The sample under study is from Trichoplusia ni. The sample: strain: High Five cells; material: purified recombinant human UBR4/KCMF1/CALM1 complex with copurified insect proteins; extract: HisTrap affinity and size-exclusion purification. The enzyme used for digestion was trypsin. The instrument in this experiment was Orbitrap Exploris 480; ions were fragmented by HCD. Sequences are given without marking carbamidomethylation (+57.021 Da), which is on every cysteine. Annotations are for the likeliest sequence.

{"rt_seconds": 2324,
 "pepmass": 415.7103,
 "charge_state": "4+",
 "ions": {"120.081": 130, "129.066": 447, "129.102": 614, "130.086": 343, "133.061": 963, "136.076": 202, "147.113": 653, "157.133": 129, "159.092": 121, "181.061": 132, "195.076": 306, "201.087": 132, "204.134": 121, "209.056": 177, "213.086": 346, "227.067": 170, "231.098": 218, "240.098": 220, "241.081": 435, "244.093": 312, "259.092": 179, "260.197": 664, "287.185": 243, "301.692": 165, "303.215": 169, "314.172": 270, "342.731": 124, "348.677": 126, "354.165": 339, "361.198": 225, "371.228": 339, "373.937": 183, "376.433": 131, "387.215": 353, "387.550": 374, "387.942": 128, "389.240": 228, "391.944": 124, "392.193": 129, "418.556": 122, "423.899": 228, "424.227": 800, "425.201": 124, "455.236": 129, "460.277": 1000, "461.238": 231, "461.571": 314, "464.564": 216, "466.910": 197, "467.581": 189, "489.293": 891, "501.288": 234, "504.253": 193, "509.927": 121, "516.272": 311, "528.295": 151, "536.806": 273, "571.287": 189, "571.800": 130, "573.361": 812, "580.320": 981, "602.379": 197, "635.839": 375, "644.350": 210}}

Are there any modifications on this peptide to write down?
No, there is none to report.

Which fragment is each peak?
y1 at 147.11, y2 at 303.22, y3 at 489.29, y4 at 602.38, y4^2+ at 301.69, y7^2+ at 501.29, y8^2+ at 536.81, y9^2+ at 580.32, y9^3+ at 387.22, y10^2+ at 644.35, b2 at 244.09, y1-H2O at 129.10, y1-NH3 at 130.09, y8-NH3^2+ at 528.30, y10-NH3^2+ at 635.84, b2-NH3 at 227.07, W immonium at 159.09, y9^3+ M+1 at 387.55

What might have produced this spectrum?
DQEQSARNELWRK (confident)

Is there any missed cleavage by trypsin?
The count is 2, after R7 and R12.

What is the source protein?
Structural maintenance of chromosomes protein (LOC113505843, A0A7E5WUG4), residues 463 to 475.

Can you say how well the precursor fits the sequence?
The m/z calculates to 415.7104, so the error is -0.2 ppm.

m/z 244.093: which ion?
At m/z 244.093: b2, corresponding to the first 2 residues (DQ), charge 1+.